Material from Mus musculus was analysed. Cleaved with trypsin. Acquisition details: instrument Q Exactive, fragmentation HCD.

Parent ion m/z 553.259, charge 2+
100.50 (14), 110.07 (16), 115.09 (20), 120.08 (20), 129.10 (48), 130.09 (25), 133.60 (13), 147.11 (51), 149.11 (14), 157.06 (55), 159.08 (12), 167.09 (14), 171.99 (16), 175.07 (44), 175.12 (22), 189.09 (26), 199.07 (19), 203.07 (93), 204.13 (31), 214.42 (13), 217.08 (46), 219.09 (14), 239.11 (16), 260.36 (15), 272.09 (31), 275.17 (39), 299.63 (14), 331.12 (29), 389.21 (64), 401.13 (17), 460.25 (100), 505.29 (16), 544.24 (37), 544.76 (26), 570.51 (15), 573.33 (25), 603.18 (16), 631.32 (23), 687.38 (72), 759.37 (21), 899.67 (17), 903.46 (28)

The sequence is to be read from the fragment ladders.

The 2+ precursor ion, m/z 553.259, has neutral mass 1104.503 Da.

y ions: C-terminus first, starting mass water plus a proton (19.018):
y1 147.11: +128.09 = K
y2 204.13: +57.02 = G
y3 275.17: +71.04 = A
y4 389.21: +114.04 = N
y5 460.25: +71.04 = A
y6 573.33: +113.08 = L/I
y7 687.38: +114.05 = N
The last y ion falls 418.13 short of MH+, which corresponds to a gap, left open

These singly charged ions give only part of the sequence: <gap 418.13>NLANAGK. Each L may be isoleucine.

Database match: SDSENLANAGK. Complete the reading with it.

418.13 = SDSE (calculated 418.134)
Peptide mass: 1104.505 Da (calculated).

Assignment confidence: confident, 99%
Annotation: 147.11 y1, 204.13 y2, 275.17 y3, 389.21 y4, 460.25 y5, 573.33 y6, 687.38 y7, 203.07 b2, 129.10 y1-H2O, 130.09 y1-NH3, 272.09 b3-H2O, 401.13 b4-H2O, 175.07 a2, 189.09 int SE-CO, 199.07 int SE-H2O, 217.08 int SE, 331.12 int SEN